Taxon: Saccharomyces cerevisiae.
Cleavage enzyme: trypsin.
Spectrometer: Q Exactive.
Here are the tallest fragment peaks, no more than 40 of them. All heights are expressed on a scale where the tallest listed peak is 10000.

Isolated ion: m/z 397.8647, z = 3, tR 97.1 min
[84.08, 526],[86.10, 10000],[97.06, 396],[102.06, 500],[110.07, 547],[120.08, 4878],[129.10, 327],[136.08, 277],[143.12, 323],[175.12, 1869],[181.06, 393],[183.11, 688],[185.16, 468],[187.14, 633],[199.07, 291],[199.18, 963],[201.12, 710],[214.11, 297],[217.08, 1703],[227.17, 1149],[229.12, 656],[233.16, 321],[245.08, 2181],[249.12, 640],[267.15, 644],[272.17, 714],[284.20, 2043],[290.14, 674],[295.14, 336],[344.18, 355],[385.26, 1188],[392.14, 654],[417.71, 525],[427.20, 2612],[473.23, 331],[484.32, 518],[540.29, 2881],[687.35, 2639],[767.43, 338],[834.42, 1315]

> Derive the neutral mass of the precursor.
1190.572 Da = 3 × (m/z − 1.00728).

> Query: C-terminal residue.
Arginine, written R.

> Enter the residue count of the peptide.
Residues: 9.

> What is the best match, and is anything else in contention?
LDEFFLHDR (99%)

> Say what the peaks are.
86.10 imm. L/I
102.06 imm. E
110.07 imm. H
120.08 imm. F
175.12 y1
201.12 a2
214.11 y3++
217.08 int. DE-CO
229.12 b2
245.08 int. DE
267.15 int. FF-CO
290.14 y2
295.14 int. FF
344.18 y5++
392.14 int. DEF
417.71 y6++
427.20 y3
473.23 y7-H2O++
540.29 y4
687.35 y5
834.42 y6

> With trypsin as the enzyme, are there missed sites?
The peptide contains none.

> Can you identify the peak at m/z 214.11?
m/z 214.11 is y3++: the last 3 residues (HDR), charge 2+.

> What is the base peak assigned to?
The peak at m/z 86.10 is assigned to imm. L/I, which represents the immonium ion of leucine or isoleucine.

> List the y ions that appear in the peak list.
y1, y2, y3, y4, y5 and y6.